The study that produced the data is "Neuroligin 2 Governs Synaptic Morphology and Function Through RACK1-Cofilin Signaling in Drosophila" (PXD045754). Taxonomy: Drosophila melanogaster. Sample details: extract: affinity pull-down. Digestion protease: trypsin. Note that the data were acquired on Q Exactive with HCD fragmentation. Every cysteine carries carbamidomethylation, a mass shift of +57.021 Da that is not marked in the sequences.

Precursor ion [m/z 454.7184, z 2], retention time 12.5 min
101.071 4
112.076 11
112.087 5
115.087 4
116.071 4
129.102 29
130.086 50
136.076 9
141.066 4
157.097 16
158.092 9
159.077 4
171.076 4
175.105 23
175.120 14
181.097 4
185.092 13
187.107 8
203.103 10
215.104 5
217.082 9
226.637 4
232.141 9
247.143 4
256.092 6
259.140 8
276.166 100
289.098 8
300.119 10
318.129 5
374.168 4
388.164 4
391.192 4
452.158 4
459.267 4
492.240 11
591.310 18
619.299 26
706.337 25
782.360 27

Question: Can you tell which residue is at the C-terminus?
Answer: Arginine [R].

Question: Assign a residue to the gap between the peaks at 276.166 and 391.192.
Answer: That is a gap of 115.026, so it matches aspartate (D) (residue mass 115.027).

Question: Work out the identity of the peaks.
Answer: 175.120 (y1 +R) | 276.166 (y2 +T) | 391.192 (y3 +D) | 492.240 (y4 +T) | 591.310 (y5 +V) | 706.337 (y6 +D) | 203.103 (b2 +TT) | 318.129 (b3 +D) | 158.092 (y1-NH3) | 259.140 (y2-NH3) | 374.168 (y3-NH3) | 185.092 (b2-H2O) | 300.119 (b3-H2O) | 187.107 (int. DV-CO) | 215.104 (int. DV) | 217.082 (int. TD) | 112.087 (imm(R-NH3))

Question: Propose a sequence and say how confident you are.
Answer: TTDVTDTR
How sure: 0.99

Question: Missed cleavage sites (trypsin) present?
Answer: There are none.

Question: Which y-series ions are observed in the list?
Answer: y1, y2, y3, y4, y5 and y6.

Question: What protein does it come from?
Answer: ATP-dependent RNA helicase me31b (me31B, P23128), residues 49 to 56.